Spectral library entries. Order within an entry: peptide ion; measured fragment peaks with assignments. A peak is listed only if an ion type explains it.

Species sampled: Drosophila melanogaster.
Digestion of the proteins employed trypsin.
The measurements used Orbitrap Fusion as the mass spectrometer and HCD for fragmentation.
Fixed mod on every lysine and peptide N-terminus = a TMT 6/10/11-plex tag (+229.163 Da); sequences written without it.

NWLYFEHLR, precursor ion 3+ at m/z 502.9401
120.081	26	F immonium
136.076	53	Y immonium
158.093	3	y1-NH3
159.092	11	W immonium
175.119	24	y1
213.135	8	y3++
223.156	5	int(HL-CO)
230.171	9	whole tag
249.099	8	int(EH-H2O)
251.151	9	int(HL)
267.109	9	int(EH)
268.651	3	y4-H2O++
271.177	4	y2-NH3
283.145	5	int(YF-CO)
288.203	13	y2
311.139	2	int(YF)
316.219	7	a1
344.214	66	b1
351.191	3	y5++
362.183	2	int(EHL-H2O)
380.194	3	int(EHL)
396.167	2	int(FEH-H2O)
408.236	11	y3-NH3
414.178	12	int(FEH)
425.263	33	y3
527.263	2	int(FEHL)
530.294	100	b2
536.295	5	y4-H2O
537.279	3	y4-NH3
554.306	31	y4
577.242	4	int(YFEH)
615.384	10	a3
626.352	2	b3-NH3
643.378	48	b3
684.348	5	y5-NH3
701.375	46	y5
778.448	4	a4
806.443	12	b4
847.411	3	y6-NH3
864.440	30	y6
Est. probability: 99%

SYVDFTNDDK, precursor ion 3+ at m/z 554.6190
120.081	45	F immonium
136.076	35	Y immonium
230.170	51	whole tag
289.207	3	a1
317.202	18	b1
376.275	57	y1
452.270	13	a2
462.255	4	b2-H2O
480.265	62	b2
491.302	27	y2
551.339	15	a3
579.333	58	b3
606.329	24	y3
694.360	100	b4
703.345	11	y4-NH3
720.372	17	y4
804.392	4	y5-NH3
813.434	5	a5
821.419	4	y5
841.429	11	b5
924.465	3	b6-H2O
Est. probability: 99%

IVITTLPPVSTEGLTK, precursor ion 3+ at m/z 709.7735
167.118	4	int(PP-CO)
169.133	17	int(PV-CO)
195.113	9	int(PP)
197.128	11	int(PV)
230.170	46	whole tag
284.160	7	int(PVS)
294.181	34	int(PPV)
315.259	10	a1
343.254	31	b1
376.275	71	y1
381.213	17	int(PPVS)
442.322	48	b2
477.323	88	y2
555.406	39	b3
580.839	4	y9++
590.407	23	y3
611.303	7	int(PPVSTE)
620.361	6	y10-H2O++
620.861	6	y10-H2O++ 13C
629.366	45	y10++
629.417	6	y4-H2O
629.867	51	y10++ 13C
638.443	22	b4-H2O
647.428	89	y4
656.454	39	b4
729.506	8	a5
739.491	100	b5-H2O
757.501	92	b5
758.461	6	y5-H2O
776.471	25	y5
842.591	12	a6
852.575	58	b6-H2O
870.586	66	b6
877.519	19	y6
946.539	5	y7-H2O
964.550	38	y7
1063.619	8	y8
1160.671	17	y9
1161.675	17	y9 13C
1257.723	7	y10
1258.726	8	y10 13C
Est. probability: 99%

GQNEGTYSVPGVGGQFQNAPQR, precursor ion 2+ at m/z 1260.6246
175.119	16	y1
226.118	11	int(PQ)
230.170	37	whole tag
243.108	6	int(QN)
259.196	7	a1
286.151	6	y2-NH3
287.191	20	b1
383.203	30	y3-NH3
387.255	17	a2
390.177	6	int(FQN)
400.230	24	y3
415.250	26	b2
454.241	7	y4-NH3
471.267	18	y4
496.251	9	int(PGVGGQ)
501.298	13	a3
529.292	25	b3
568.283	7	y5-NH3
585.310	9	y5
630.340	26	a4
658.335	35	b4
713.368	9	y6
715.356	22	b5
788.409	23	a6
798.394	7	b6-H2O
816.404	37	b6
860.439	7	y7
951.472	19	a7
961.456	7	b7-H2O
979.467	33	b7
1038.504	18	a8
1045.515	5	y9
1048.489	29	b8-H2O
1066.499	63	b8
1102.537	23	y10
1137.572	18	a9
1147.557	18	b9-H2O
1165.567	29	b9
1252.116	7	precursor-NH3++
1258.627	8	y12
1338.655	10	y13-NH3
1339.655	12	y13-NH3 13C
1355.679	89	y13
1356.682	100	y13 13C
1454.748	8	y14
1455.750	12	y14 13C
1541.779	12	y15
1542.783	15	y15 13C
1704.842	6	y16
1705.845	8	y16 13C
Est. probability: 99%

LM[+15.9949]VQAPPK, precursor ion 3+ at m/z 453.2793
228.134	3	int(VQ)
230.170	26	whole tag
237.168	12	y2++
285.694	17	y3++
315.259	6	a1
343.254	36	b1
359.249	1	y1-NH3
376.275	50	y1
426.291	15	b2-CH4SO
473.328	100	y2
490.289	68	b2
525.359	9	b3-CH4SO
552.371	2	y3-H2O
561.362	13	a3
570.381	32	y3
589.358	23	b3
641.418	9	y4
653.418	19	b4-CH4SO
689.421	4	a4
717.416	18	b4
724.455	6	b5-CH4SO
760.458	2	a5
788.453	5	b5
Est. probability: 99%